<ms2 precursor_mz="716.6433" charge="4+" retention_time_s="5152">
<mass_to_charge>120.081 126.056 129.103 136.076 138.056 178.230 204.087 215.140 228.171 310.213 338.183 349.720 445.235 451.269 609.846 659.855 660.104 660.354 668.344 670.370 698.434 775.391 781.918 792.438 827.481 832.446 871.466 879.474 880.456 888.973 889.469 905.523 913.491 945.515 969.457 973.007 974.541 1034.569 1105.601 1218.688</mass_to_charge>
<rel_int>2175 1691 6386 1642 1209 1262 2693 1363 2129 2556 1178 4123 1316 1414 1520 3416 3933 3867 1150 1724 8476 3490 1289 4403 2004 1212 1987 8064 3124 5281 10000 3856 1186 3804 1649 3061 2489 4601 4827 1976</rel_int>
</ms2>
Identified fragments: {"698.434": "y6+", "349.720": "y6++", "827.481": "y7+", "974.541": "y8+", "879.474": "y22+++", "659.855": "y22++++", "228.171": "b2+", "781.918": "b13++", "888.973": "b15++", "945.515": "b16++", "129.103": "y1-H2O+", "880.456": "b15-NH3++", "120.081": "Imm-F", "660.104": "y22++++ M+1", "660.354": "y22++++ M+2", "889.469": "b15++ M+1"}
Proposed peptide: VKPQQLVQHFEIDVDIFEPQGIRK
Estimated probability: 90%
Runners-up: none found
Mods: none
Molecular formula: C131H207N35O37
Theoretical neutral mass: 2862.5392 Da
Bond coverage: 6 of 23
Measured neutral mass: 2862.544 Da
Order not shown by the fragments: V1-K2, P3-D13, V14-D15, P19-K24

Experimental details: Proteins were digested with trypsin. Spectra from Orbitrap Fusion Lumos, fragmentation method HCD.